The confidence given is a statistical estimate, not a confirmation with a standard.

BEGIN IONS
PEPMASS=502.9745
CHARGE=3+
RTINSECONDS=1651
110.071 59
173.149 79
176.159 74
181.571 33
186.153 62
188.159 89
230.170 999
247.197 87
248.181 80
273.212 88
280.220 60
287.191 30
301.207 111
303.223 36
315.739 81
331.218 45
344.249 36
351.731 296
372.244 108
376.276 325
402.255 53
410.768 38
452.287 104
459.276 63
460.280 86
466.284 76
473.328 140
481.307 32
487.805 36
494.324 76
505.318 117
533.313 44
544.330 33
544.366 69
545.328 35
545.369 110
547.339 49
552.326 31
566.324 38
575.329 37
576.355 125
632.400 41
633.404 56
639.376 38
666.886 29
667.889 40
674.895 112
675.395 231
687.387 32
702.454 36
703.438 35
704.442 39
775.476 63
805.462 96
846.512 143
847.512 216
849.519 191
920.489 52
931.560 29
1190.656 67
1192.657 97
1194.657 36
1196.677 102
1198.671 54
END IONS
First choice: (+229.16)-K(+229.16)DTQAEK(+229.16)
Confidence: 0.99
Mods: a TMT 6/10/11-plex tag on the N-terminus, a TMT 6/10/11-plex tag on K1 and a TMT 6/10/11-plex tag on K7; Chemical formula: C57[13C]12H118N13[15N]3O20; Bonds covered: 6 of 6; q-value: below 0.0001; Organism: Mus musculus; Neutral mass: 1505.902 Da; Order not shown by the fragments: none
What each peak is: 230.170 [cleaved tag] | 351.731 [b2^2] | 376.276 [y1] | 402.255 [b3^2] | 466.284 [b4^2] | 505.318 [y2] | 566.324 [b6^2] | 576.355 [y3] | 687.387 [y4-17] | 702.454 [b2] | 805.462 [y5] | 920.489 [y6] | 931.560 [b4]

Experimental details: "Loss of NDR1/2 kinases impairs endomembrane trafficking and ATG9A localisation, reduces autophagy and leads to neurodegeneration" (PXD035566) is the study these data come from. Taxonomy: Mus musculus. Recorded for this sample: strain: C57BL/6J background; material: hippocampus; time: postnatal day 20; extract: total proteome (phospho-enrichment flow-through), high-pH reversed-phase fraction; tmt mix: 5 control and 5 Ndr1/2 double knockout hippocampi; fraction: high-pH fraction 4. Proteins were digested with trypsin. The fragmentation method was HCD, and the measurements were made on Orbitrap Eclipse.